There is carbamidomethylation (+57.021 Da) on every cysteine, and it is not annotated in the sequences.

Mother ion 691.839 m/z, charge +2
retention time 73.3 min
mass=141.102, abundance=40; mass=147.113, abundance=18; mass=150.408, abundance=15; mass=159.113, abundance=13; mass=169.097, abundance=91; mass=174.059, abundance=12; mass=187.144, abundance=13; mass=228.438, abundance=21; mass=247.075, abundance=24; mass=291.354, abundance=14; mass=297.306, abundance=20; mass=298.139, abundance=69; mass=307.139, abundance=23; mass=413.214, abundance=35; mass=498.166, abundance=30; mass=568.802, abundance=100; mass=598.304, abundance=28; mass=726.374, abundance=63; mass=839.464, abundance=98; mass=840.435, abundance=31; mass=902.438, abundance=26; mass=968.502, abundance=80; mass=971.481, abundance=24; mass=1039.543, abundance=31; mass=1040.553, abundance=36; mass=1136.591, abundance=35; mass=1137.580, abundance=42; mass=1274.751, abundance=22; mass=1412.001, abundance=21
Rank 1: MDPAEIEALHEK, high
PTMs: none
Protein: TPR-domain containing protein (Bd0847, Q6MPK5)
Protein's organism: Bdellovibrio bacteriovorus
Precursor neutral mass: 1381.663 Da
Peak labels: 147.113 = y1; 413.214 = y3; 726.374 = y6; 839.464 = y7; 968.502 = y8; 1039.543 = y9; 1136.591 = y10; 568.802 = y10^2+; 247.075 = b2; 141.102 = int(PA-CO); 169.097 = int(PA); 298.139 = int(PAE); 1040.553 = y9 isotope

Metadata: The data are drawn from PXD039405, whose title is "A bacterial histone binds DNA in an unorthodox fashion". The study tests whether the histone-fold protein Bd0055 is an abundant chromatin component in the predatory bacterium Bdellovibrio bacteriovorus. Label-free proteomics was done on whole cell extracts of attack-phase cells and on sucrose-gradient fractions (soluble top fraction versus nucleoid fraction) to measure protein abundance and nucleoid enrichment. This deposit holds whole cell extract runs and top-fraction runs, each in duplicate. Conditions of this sample: organism: Bdellovibrio bacteriovorus; material: cells; extract: whole cell extract; method: Q Exactive, HCD, 120 min gradient. Protease for the digest: trypsin. For these spectra the fragmentation method was HCD.